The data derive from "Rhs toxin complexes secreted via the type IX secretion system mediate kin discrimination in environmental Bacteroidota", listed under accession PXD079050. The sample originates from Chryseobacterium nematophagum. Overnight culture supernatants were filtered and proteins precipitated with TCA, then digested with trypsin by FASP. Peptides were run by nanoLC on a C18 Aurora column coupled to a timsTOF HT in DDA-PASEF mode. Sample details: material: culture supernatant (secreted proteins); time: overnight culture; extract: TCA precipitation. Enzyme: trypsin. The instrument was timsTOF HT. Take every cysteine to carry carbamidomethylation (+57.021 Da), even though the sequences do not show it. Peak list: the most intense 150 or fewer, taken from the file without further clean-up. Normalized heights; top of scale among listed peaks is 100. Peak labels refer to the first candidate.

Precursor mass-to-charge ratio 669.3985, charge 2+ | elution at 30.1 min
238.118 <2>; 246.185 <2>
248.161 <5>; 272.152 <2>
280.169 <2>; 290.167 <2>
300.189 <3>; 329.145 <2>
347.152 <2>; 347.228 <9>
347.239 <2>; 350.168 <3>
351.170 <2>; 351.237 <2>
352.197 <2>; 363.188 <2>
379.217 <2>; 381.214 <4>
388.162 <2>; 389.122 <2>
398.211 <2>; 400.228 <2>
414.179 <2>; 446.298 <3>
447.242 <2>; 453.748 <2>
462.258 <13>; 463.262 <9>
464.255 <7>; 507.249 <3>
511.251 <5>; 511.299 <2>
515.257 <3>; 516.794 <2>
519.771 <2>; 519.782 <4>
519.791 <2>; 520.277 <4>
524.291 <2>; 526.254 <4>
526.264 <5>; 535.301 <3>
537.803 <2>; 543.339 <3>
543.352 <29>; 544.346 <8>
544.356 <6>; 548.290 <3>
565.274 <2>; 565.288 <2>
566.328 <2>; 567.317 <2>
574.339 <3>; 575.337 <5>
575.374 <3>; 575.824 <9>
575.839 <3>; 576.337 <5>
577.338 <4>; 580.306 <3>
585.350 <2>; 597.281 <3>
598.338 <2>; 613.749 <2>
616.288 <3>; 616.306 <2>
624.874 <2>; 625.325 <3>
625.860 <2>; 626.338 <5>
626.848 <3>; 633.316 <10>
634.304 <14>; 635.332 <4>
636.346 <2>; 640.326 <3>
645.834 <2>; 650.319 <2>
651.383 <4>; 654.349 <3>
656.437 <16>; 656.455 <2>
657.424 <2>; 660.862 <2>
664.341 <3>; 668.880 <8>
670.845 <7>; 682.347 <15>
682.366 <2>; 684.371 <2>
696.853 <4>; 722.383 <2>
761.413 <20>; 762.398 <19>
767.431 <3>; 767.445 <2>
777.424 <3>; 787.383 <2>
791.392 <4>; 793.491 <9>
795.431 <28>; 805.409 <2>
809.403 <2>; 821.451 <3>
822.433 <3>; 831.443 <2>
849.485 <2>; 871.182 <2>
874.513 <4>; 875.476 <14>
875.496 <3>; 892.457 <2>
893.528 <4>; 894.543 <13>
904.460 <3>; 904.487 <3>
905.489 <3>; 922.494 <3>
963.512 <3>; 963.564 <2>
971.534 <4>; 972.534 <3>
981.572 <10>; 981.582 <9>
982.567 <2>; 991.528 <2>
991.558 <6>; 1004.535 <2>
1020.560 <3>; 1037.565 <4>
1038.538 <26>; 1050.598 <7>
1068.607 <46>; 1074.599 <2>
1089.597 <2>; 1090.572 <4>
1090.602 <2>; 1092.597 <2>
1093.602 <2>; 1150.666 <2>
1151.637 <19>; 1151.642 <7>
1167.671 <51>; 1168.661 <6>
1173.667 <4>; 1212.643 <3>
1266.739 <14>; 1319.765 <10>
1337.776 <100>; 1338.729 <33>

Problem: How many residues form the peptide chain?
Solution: Number of residues: 13.

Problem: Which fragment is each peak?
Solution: 246.185 y2, 300.189 int VTV, 347.228 y3, 352.197 int THL, 446.298 y4, 537.803 b11-H2O++, 543.352 y5, 544.356 y5 13C, 575.337 y11-H2O++, 575.824 y11-NH3++, 575.839 y11-H2O++ 13C, 624.874 y12-H2O++, 656.437 y6, 664.341 b7-H2O, 682.347 b7, 767.445 a8, 777.424 b8-H2O, 793.491 y7, 795.431 b8, 894.543 y8, 963.564 y9-H2O, 981.572 y9, 982.567 y9 13C, 991.558 b10, 1050.598 y10-H2O, 1068.607 y10, 1074.599 b11-H2O, 1092.597 b11, 1093.602 b11 13C, 1167.671 y11, 1173.667 b12-H2O, 1266.739 y12, 1337.776 p

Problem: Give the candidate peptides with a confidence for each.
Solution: AVVSSTHLPVTVK, 0.99

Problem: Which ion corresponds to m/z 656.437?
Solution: The peak at m/z 656.437 is assigned to y6, which represents the last 6 residues (LPVTVK), charge 1+.

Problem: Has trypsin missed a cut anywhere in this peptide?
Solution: Zero.

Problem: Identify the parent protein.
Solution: tRNA-dihydrouridine synthase (dusB, A0A3M7L5S2), residues 129 to 141.

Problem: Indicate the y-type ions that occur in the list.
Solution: y2, y3, y4, y5, y6, y7, y8, y9, y10, y11 and y12.